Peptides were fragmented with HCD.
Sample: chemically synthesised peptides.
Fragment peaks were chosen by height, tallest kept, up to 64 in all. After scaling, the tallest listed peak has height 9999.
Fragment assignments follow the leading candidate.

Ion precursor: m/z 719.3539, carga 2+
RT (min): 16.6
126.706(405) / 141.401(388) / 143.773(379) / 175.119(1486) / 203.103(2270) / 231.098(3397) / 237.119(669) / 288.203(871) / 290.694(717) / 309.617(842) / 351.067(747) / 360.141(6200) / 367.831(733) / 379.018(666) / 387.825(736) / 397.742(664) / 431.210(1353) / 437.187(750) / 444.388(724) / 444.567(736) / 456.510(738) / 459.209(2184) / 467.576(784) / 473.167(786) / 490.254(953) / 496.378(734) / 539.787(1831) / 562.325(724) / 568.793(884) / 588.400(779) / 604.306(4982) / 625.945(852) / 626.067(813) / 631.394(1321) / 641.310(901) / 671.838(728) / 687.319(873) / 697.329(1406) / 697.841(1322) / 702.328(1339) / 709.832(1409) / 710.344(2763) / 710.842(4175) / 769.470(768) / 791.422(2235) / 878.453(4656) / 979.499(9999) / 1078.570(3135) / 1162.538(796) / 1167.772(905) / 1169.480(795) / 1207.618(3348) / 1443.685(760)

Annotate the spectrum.
175.119: y1 +R, 288.203: y2 +L, 631.394: y5 +SQK, 791.422: y6 +C(+57.02), 878.453: y7 +S, 979.499: y8 +T, 490.254: y8²⁺, 1078.570: y9 +V, 539.787: y9²⁺, 1207.618: y10 +E, 604.306: y10²⁺, 231.098: b2 +TE, 360.141: b3 +E, 459.209: b4 +V, 203.103: a2, 710.344: prec-H2O²⁺, 710.842: prec-NH3²⁺

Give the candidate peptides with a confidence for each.
TEEVTSC(+57.02)SQKLR
Probability: 0.99
Lower-ranked matches: nothing close